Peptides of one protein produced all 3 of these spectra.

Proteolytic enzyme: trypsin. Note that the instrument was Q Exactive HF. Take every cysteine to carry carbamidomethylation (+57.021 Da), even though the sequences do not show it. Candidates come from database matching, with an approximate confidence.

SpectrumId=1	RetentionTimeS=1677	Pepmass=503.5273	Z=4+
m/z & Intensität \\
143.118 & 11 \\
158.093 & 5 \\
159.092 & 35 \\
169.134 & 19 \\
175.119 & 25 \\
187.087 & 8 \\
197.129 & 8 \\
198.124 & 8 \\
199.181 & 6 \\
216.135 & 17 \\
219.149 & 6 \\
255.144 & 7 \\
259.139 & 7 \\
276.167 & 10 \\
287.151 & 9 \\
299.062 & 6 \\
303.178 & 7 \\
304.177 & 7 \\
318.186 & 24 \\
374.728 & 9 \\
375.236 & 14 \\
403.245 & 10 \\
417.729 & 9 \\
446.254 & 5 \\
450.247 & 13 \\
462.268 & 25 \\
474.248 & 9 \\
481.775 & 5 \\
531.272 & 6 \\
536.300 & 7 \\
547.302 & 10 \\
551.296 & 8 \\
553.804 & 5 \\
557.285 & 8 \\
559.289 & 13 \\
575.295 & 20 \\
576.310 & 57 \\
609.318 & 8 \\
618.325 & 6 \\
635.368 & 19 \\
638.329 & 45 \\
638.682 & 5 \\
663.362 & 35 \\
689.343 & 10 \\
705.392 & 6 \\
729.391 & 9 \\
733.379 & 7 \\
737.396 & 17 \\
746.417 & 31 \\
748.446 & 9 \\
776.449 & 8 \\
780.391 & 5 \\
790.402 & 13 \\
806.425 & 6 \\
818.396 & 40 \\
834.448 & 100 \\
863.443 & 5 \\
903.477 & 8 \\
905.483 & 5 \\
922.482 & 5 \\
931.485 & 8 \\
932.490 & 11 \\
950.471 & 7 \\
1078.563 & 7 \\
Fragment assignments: y1+ at 175.119, y2+ at 303.178, y3+ at 450.247, y4+ at 551.296, y5+ at 638.329, y6+ at 737.396, y7+ at 834.448, y7++ at 417.729, y8++ at 481.775, y10++ at 553.804, y11++ at 618.325, b3+ at 403.245, b5+ at 663.362, b6+ at 776.449, b7+ at 905.483, y1-NH3+ at 158.093, y11-H2O++ at 609.318, a2+ at 219.149, a5+ at 635.368
Best match: VFRPYLEGSKPVSTFQR (near certain)

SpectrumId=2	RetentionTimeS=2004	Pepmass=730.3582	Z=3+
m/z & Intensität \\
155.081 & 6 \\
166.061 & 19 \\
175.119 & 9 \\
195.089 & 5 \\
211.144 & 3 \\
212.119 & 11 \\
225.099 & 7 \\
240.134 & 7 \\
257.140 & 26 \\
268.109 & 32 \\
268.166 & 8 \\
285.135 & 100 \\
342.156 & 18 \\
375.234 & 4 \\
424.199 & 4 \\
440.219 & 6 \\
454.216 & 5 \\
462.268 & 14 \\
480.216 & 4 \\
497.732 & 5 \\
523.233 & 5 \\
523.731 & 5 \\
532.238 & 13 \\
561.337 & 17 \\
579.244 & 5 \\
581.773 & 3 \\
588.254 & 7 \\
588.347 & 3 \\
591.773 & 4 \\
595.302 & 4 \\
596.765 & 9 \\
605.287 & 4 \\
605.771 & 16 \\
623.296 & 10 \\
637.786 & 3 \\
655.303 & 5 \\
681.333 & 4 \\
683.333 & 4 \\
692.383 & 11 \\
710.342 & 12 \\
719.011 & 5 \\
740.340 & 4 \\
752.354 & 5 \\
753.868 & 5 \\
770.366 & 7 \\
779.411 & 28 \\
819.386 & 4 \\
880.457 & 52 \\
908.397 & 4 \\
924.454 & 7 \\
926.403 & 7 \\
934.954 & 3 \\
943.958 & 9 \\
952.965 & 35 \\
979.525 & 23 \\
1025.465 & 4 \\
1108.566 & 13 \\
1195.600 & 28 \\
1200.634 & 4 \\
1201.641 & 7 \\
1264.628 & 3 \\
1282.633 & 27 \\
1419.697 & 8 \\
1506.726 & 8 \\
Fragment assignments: y1+ at 175.119, y3+ at 375.234, y4+ at 462.268, y5+ at 561.337, y6+ at 692.383, y7+ at 779.411, y8+ at 880.457, y9+ at 979.525, y10+ at 1108.566, y11+ at 1195.600, y12+ at 1282.633, y13+ at 1419.697, y14+ at 1506.726, y14++ at 753.868, y15++ at 819.386, y17++ at 924.454, y18++ at 952.965, y19+++ at 681.333, b2+ at 285.135, b3+ at 342.156, b6+ at 683.333, b7+ at 770.366, b8++ at 454.216, b9++ at 497.732, b11++ at 605.771, b12++ at 655.303, y12-H2O+ at 1264.628, y18-H2O++ at 943.958, b7-H2O+ at 752.354, b10-H2O++ at 532.238, b11-H2O++ at 596.765, b14-H2O++ at 740.340, a2+ at 257.140, int. GP at 155.081, int. HG at 195.089, int. PL at 211.144, int. SH at 225.099, int. GPL at 268.166
Best match: FHGPLMSHSSEVTSMVSSIR (near certain)

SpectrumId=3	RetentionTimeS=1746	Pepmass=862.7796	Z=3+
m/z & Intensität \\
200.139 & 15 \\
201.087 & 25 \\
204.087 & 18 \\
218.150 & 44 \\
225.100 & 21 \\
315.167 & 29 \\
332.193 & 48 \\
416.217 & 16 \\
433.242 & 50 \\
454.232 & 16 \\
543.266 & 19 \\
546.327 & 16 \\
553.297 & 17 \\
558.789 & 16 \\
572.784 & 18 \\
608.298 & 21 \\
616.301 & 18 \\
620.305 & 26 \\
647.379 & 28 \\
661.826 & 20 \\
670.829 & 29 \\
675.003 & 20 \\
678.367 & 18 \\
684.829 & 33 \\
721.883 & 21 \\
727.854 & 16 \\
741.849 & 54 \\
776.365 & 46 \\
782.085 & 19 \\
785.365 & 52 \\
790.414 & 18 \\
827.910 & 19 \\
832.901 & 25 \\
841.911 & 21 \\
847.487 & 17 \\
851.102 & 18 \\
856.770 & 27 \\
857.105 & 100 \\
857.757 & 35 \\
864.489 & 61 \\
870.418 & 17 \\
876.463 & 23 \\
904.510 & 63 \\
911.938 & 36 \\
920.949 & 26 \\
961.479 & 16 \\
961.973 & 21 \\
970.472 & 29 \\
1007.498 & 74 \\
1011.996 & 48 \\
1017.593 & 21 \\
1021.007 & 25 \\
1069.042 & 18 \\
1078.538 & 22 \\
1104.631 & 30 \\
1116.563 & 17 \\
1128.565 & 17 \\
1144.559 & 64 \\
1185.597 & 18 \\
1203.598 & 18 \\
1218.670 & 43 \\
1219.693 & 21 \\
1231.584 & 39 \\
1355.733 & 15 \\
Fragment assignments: y2+ at 218.150, y3+ at 332.193, y4+ at 433.242, y5+ at 546.327, y6+ at 647.379, y8+ at 847.487, y9+ at 904.510, y10+ at 1017.593, y11+ at 1104.631, y12+ at 1218.670, y13+ at 1355.733, y13++ at 678.367, y14++ at 721.883, y15++ at 790.414, b8+ at 876.463, b9+ at 1007.498, b10+ at 1144.559, b10++ at 572.784, b11+ at 1231.584, b11++ at 616.301, b12++ at 684.829, b13++ at 741.849, b14++ at 785.365, b15++ at 841.911, b16++ at 870.418, b17++ at 920.949, b18++ at 970.472, b19++ at 1021.007, y2-H2O+ at 200.139, y3-NH3+ at 315.167, y4-NH3+ at 416.217, b14-H2O++ at 776.365, b15-H2O++ at 832.901, b17-H2O++ at 911.938, b18-H2O++ at 961.479, b18-NH3++ at 961.973, b19-H2O++ at 1011.996, b20-NH3++ at 1069.042, a10+ at 1116.563, a11+ at 1203.598, precursor-H2O+++ at 856.770, precursor-NH3+++ at 857.105, int. HS at 225.100
Best match: GGEYRLSLMHSHNSIGTVTLTNAK (near certain)

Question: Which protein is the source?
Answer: Vitellogenin A (VgA, A0A1L5LBJ0, Locusta migratoria).

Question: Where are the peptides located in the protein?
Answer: VFRPYLEGSKPVSTFQR (144-160), FHGPLMSHSSEVTSMVSSIR (312-331), GGEYRLSLMHSHNSIGTVTLTNAK (760-783).

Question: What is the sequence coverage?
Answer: Coverage by residue: 61 of 1346 (5%).